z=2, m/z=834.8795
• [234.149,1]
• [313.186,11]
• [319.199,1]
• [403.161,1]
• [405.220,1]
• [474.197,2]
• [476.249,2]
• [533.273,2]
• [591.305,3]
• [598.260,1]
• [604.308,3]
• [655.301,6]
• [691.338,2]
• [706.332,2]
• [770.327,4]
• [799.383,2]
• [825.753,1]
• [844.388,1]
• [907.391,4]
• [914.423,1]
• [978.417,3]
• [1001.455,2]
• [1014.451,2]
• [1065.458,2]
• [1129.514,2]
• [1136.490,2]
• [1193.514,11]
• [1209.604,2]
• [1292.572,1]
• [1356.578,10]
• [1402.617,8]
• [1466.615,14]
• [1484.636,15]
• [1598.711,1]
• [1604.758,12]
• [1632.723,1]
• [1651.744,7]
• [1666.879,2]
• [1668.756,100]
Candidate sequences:
  AIQYGASAHDWM[Oxidation]FR | confident
Theoretical neutral mass: 1667.7515 Da; Explained intensity: 82%; Protein: Branched-chain-amino-acid aminotransferase, mitochondrial (Bcat2, O35855); Species: Mus musculus
Fragment assignments: 655.301 -> y4, 770.327 -> y5, 907.391 -> y6, 978.417 -> y7, 1065.458 -> y8, 1136.490 -> y9, 1193.514 -> y10, 1356.578 -> y11, 1484.636 -> y12, 313.186 -> b3, 476.249 -> b4, 533.273 -> b5, 604.308 -> b6, 691.338 -> b7, 1014.451 -> b10, 591.305 -> y4-CH4SO, 706.332 -> y5-CH4SO, 914.423 -> y7-CH4SO, 1001.455 -> y8-CH4SO, 1129.514 -> y10-CH4SO, 1292.572 -> y11-CH4SO, 1466.615 -> y12-H2O, 1668.756 -> precursor

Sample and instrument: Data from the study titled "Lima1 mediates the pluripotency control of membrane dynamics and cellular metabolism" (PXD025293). The sample under study is from Mus musculus. Experimental condition: treatment: proximity-dependent biotinylation of Lima1 interactors; extract: anti-biotin antibody enrichment of biotinylated peptides. Enzyme used for proteolysis: trypsin. Instrument of acquisition: timsTOF Pro. Fragment peaks have been charge-reduced to 1+ wherever their charge could be determined.